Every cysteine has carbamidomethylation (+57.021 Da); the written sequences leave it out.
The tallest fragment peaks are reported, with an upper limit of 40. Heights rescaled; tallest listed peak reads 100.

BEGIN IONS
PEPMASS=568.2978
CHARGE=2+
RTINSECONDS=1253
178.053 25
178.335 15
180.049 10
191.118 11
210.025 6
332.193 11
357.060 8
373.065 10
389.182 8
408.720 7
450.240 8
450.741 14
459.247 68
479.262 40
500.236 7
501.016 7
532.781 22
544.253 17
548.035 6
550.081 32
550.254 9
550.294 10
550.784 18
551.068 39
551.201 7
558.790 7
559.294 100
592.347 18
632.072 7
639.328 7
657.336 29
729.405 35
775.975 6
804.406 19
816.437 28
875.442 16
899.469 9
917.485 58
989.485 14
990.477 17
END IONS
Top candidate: AFTSHLFANK (high)
Theoretical neutral mass: 1134.5822 Da
Precursor error: -1.0 ppm
Protein: Large ribosomal subunit protein bL35 (rpmI, P66275)
Order not shown by the fragments: none
Peak labels: 559.294 -> precursor-H2O++, 459.247 -> y(8)++, 917.485 -> y(8)+, 479.262 -> y(4)+, 729.405 -> y(6)+, 657.336 -> b(6)+, 816.437 -> y(7)+, 532.781 -> y(9)++, 804.406 -> b(7)+, 592.347 -> y(5)+, 544.253 -> b(5)+, 875.442 -> b(8)+, 989.485 -> b(9)+, 332.193 -> y(3)+, 191.118 -> a(2)+, 899.469 -> y(8)-H2O+, 450.240 -> y(8)-H2O++, 389.182 -> b(4)-H2O+, 639.328 -> b(6)-H2O+, 408.720 -> y(7)++

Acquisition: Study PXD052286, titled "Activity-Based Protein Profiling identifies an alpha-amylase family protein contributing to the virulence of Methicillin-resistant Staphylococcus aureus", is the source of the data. Source organism: Staphylococcus aureus. Conditions of this sample: strain: USA300 JE2; material: cells; medium: tryptic soy agar with 100 mM MgCl2; time: 24 h growth; extract: streptavidin enrichment of probe-labelled proteins. Digestion of the proteins employed trypsin. The spectra come from LTQ Orbitrap, and fragmentation was by CID.